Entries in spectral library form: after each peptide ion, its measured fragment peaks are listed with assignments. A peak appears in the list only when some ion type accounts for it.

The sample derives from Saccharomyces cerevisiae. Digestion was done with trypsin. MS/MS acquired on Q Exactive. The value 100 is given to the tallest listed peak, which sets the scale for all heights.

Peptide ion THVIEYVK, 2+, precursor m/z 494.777
72.081 43 V immonium
74.060 6 a(1)+
84.045 17 E-H2O immonium
84.081 74 K-NH3 immonium
86.097 100 L/I immonium
110.071 27 H immonium
129.102 71 y(1)-H2O+
130.086 31 y(1)-NH3+
136.075 29 Y immonium
147.113 50 y(1)+
209.140 6 HV-CO internal
237.134 6 HV internal
239.113 75 b(2)+
243.134 8 IE internal
246.181 10 y(2)+
338.181 19 b(3)+
342.202 9 VIE internal
409.244 18 y(3)+
444.253 11 y(7)++
580.309 8 b(5)+
651.366 17 y(5)+
750.438 36 y(6)+
How sure: 99%

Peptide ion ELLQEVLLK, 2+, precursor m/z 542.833
84.045 5 E-H2O immonium
84.081 15 K-NH3 immonium
86.097 100 L/I immonium
101.071 5 Q immonium
102.055 7 a(1)+
129.102 16 y(1)-H2O+
130.086 5 y(1)-NH3+
147.112 8 y(1)+
215.139 19 a(2)+
243.134 14 b(2)+
601.390 5 y(5)+
712.423 3 y(6)-NH3+
729.444 3 y(6)+
842.526 3 y(7)+
How sure: 99%

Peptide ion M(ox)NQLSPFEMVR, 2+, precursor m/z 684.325
101.071 24 Q immonium
120.081 76 F immonium
175.119 65 y(1)+
198.086 14 b(2)-CH4SO+
262.085 41 b(2)+
390.143 59 b(3)+
778.392 100 y(6)+
865.423 85 y(7)+
978.503 68 y(8)+
1106.565 24 y(9)+
How sure: 99%